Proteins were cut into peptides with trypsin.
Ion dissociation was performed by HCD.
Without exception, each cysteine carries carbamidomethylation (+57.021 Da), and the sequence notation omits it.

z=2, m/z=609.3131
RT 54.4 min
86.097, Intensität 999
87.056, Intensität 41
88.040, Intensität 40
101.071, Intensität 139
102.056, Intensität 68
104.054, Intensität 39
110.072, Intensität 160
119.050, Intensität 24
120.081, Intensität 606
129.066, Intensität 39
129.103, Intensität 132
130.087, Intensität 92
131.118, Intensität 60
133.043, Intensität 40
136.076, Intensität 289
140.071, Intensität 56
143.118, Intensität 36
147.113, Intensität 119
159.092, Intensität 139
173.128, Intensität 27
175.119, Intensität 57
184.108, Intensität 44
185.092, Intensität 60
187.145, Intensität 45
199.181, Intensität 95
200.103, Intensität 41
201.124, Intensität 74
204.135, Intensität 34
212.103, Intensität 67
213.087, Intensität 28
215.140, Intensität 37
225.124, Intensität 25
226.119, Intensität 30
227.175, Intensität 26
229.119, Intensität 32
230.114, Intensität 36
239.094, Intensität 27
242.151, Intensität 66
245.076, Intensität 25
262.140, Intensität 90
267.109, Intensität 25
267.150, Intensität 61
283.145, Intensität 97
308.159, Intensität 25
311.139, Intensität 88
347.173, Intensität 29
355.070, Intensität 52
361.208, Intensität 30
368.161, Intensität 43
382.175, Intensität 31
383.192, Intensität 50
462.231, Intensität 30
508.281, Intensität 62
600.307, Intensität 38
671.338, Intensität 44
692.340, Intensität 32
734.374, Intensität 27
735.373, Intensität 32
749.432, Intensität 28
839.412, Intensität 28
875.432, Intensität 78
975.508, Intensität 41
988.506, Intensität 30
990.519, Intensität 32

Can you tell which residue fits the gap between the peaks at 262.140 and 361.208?
The gap is 99.068, which matches valine (V), residue mass 99.068.

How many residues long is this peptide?
Number of residues: 10.

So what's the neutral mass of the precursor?
Applying (m/z − 1.00728) × 2 yields 1216.612 Da.

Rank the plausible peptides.
QTIGFYFVDK (0.99)

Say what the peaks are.
86.10: imm(L/I)
120.08: imm(F)
136.08: imm(Y)
101.07: a1
129.10: y1-H2O
147.11: y1
283.15: int. FY-CO
130.09: y1-NH3
262.14: y2
311.14: int. FY
875.43: y7
212.10: b2-H2O
508.28: y4
383.19: b4-NH3
187.15: int. TI-CO
671.34: y5
368.16: int. GFY
88.04: imm(D)
600.31: precursor-H2O 2+
215.14: int. TI
230.11: b2
692.34: b6-H2O
988.51: y8
361.21: y3
839.41: b7-H2O
213.09: b2-NH3

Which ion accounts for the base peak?
m/z: 86.097 | Ion: imm(L/I) | Description: the immonium ion of leucine or isoleucine

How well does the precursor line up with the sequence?
The m/z calculates to 609.3137, so the error is -1.0 ppm.

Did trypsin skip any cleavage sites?
It has none.